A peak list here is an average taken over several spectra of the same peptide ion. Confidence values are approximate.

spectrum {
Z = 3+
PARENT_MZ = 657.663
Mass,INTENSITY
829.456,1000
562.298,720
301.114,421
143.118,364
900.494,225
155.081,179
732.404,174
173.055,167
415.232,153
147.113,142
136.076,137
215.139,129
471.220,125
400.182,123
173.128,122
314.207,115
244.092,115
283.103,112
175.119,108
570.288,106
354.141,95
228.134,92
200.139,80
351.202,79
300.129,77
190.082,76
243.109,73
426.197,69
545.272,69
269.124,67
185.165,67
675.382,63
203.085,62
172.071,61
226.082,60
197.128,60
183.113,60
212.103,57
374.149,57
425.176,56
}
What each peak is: 147.113 [y(1)], 155.081 [internal PG], 172.071 [internal NG], 173.055 [b(2)], 200.139 [internal QV-CO], 203.085 [internal MA], 212.103 [internal PN], 228.134 [internal QV], 243.109 [internal ANG], 244.092 [internal DQ], 269.124 [internal PNG], 283.103 [b(3)-H2O], 300.129 [internal NGQ], 301.114 [b(3)], 351.202 [y(3)], 374.149 [internal MANG], 400.182 [b(4)], 415.232 [y(8)++], 471.220 [b(5)], 545.272 [y(5)-NH3], 562.298 [y(5)], 570.288 [b(6)], 675.382 [y(6)], 732.404 [y(7)], 829.456 [y(8)], 900.494 [y(9)]
Assignment: GDQVAVMANGQAPGLPNGFK (confidence 0.99)
Formula: C85H135N25O27S; Calculated mass: 1969.9680 Da; Share of listed intensity explained: 75%; Protein's organism: Escherichia coli; Order not fixed by the main ion series: G1-D2, M7-Q11, P16-N17, G18-F19

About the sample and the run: The sample was sourced from Escherichia coli. These are HCD spectra.